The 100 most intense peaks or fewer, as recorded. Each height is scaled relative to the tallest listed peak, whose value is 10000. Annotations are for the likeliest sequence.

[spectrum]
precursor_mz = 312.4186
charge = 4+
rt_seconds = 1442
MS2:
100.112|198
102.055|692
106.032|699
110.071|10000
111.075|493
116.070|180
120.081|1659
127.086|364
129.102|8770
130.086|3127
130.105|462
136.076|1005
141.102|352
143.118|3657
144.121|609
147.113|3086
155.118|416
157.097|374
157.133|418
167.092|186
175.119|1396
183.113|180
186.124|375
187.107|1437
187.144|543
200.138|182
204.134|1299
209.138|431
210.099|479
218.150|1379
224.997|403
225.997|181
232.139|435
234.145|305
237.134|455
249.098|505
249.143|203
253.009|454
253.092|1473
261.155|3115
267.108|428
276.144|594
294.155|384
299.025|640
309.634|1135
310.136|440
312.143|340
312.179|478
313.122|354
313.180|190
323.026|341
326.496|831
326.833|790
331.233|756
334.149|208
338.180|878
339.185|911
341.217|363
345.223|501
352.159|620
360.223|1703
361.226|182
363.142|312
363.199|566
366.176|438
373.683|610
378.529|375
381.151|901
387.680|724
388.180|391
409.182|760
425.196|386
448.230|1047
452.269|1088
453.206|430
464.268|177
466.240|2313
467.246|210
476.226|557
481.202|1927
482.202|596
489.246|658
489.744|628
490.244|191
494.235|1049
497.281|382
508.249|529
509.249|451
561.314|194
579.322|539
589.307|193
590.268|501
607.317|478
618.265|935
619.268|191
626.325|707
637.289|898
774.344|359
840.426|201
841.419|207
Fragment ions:
ion	m/z
imm(E)	102.055
imm(H)	110.071
imm(H) iso1	111.075
y1-18	129.102
y1-17	130.086
y1-18 iso1	130.105
a2	143.118
a2 iso1	144.121
y1	147.113
y2-18	186.124
y2-17	187.107
y2	204.134
y5(2+)	249.143
y3	261.155
internal GVH	294.155
y9(3+)	326.496
y9(3+) iso1	326.833
internal VHD	352.159
y4	360.223
y4 iso1	361.226
y7(2+)	363.199
internal VEH	366.176
y11(3+)	378.529
internal GVHD	409.182
internal HDVE	481.202
internal HDVE iso1	482.202
y9(2+)	489.246
y9(2+) iso1	489.744
y9(2+) iso2	490.244
y5	497.281
y6	626.325
y8	840.426
Proposed peptides:
#1 LGVHDVEHVGGK (99%)
Modifications: none
Chemical formula: C54H87N17O17
Error: -1.0 ppm
Intensity explained: 56%
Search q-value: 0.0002
Observed mass: 1245.645 Da

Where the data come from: Protein cleavage by trypsin. The measurements used Q Exactive as the mass spectrometer and HCD for fragmentation.